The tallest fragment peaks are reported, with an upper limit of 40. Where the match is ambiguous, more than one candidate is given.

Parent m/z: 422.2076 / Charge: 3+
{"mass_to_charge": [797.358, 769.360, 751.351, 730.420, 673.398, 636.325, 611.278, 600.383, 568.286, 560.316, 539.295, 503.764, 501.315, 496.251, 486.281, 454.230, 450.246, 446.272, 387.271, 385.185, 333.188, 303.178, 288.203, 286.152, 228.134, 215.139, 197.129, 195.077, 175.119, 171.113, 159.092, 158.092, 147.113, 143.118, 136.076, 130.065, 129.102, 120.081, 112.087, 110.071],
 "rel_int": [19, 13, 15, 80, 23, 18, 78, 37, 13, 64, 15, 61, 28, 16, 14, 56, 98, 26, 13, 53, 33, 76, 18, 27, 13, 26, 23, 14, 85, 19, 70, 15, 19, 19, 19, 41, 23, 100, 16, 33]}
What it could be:
1. EEVRDWFQR 99%
Modifications: none | Calculated mass: 1263.5996 Da | Error: +1.1 ppm | Intensity explained: 53% | Bonds covered: 8 of 8
Matched peaks: immonium R-NH3 at 112.09, immonium F at 120.08, y1-NH3 at 158.09, immonium W at 159.09, y1 at 175.12, y2-NH3 at 286.15, y2 at 303.18, y3 at 450.25, y6^2+ at 454.23, b4-H2O at 496.25, y7^2+ at 503.76, y8^2+ at 568.29, b5-H2O at 611.28, y4 at 636.33, y5 at 751.35, b6-H2O at 797.36

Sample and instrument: The peptides come from proteins digested with trypsin. Acquired on Orbitrap Exploris 480 with HCD.